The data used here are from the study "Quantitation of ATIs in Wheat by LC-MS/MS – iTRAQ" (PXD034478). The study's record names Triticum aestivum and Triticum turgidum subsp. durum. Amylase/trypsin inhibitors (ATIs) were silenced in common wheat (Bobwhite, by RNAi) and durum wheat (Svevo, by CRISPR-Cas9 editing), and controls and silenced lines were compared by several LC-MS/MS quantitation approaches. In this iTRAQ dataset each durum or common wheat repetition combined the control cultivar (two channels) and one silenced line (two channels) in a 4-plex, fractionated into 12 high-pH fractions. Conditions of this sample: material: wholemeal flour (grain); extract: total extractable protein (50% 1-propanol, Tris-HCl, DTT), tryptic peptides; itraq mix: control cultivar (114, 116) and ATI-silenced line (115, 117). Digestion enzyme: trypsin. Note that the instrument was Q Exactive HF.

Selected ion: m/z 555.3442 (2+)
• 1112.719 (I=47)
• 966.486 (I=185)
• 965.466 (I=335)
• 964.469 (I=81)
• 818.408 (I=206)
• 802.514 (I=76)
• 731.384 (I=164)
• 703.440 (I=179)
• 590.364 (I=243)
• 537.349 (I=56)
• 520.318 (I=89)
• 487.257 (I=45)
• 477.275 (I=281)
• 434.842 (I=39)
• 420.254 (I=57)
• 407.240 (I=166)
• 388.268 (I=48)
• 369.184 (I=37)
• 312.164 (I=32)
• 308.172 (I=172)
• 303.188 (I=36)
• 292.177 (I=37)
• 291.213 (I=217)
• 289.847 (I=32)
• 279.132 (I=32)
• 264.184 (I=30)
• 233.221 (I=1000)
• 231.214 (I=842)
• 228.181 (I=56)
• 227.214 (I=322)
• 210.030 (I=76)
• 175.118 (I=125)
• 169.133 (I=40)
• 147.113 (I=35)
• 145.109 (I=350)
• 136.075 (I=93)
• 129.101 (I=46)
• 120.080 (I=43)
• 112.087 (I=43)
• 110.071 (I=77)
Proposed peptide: [iTRAQ4plex]-YVILGEK[iTRAQ4plex] (0.99)
Modified residues: an iTRAQ 4-plex tag on the N-terminus and an iTRAQ 4-plex tag on K7
Formula: C47[13C]6H88N10[15N]2O13
Monoisotopic mass: 1108.6736 Da
Mass error: +0.2 ppm
Backbone bonds with an ion: 6 of 6
Observed mass: 1108.674 Da
Order taken from the database: none
Interpreted peaks:
mz,ion
291.21,y1
420.25,y2
477.28,y3
590.36,y4
703.44,y5
802.51,y6
308.17,b1
407.24,b2
520.32,b3
136.08,immonium Y
145.11,intact tag